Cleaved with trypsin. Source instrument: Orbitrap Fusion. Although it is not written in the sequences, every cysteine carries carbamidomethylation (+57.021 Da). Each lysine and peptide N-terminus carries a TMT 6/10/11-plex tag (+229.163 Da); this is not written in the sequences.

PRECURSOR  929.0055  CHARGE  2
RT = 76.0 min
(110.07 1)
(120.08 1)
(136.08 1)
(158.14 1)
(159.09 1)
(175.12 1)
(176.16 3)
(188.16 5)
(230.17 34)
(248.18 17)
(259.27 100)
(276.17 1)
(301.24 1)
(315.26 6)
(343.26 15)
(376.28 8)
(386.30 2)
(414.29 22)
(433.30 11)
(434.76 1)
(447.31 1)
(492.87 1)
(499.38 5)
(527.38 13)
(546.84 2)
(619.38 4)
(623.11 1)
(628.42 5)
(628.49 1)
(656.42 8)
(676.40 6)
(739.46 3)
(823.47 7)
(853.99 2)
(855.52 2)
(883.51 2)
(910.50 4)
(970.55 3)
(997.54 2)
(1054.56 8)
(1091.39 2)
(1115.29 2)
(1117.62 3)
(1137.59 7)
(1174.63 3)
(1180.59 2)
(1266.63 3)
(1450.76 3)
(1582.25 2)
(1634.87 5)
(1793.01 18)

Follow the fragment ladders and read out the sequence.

The neutral mass is 1855.996 Da for the 2+ precursor at m/z 929.0055.

Here is the y series, read from the C-terminus and starting from water plus a proton (19.018):
y1 376.28: +357.26 = K(+229.16)
y2 433.30: +57.02 = G
y3 619.38: +186.08 = W
y4 676.40: +57.02 = G
y5 823.47: +147.07 = F
y6 910.50: +87.03 = S
y7 997.54: +87.04 = S
y8 1054.56: +57.02 = G
How far from the last y ion to MH+? 802.44 = unidentified residues

b series, N-terminal end first, starting from the mass of a proton (1.007):
b1 343.26: +342.25 = L/I with the terminal +229.16
b2 414.29: +71.03 = A
b3 527.38: +113.09 = L/I
b4 656.42: +129.04 = E

The complement of y 1054.56 lies 147.03 from b 656.42: M(+15.99)

The matched peptide reads LAIEM[+15.9949]GSSFGWGK and has a calculated mass of 1855.991 Da. Note that the steps do not separate L from I.

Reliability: 0.99
Marked peaks:
* 230.17 = cleaved tag
* 414.29 = b2
* 343.26 = b1
* 527.38 = b3
* 433.30 = y2
* 656.42 = b4
* 1054.56 = y8
* 376.28 = y1
* 823.47 = y5
* 1137.59 = y9-CH4SO
* 315.26 = a1
* 676.40 = y4
* 499.38 = a3
* 628.42 = a4
* 619.38 = y3
* 910.50 = y6
* 970.55 = b8-CH4SO
* 1450.76 = y12-CH4SO
* 1174.63 = b10-CH4SO
* 1117.62 = b9-CH4SO
* 1266.63 = y10-CH4SO
* 739.46 = b5-CH4SO
* 883.51 = b7-CH4SO
* 997.54 = y7
* 386.30 = a2
* 120.08 = immonium F
* 159.09 = immonium W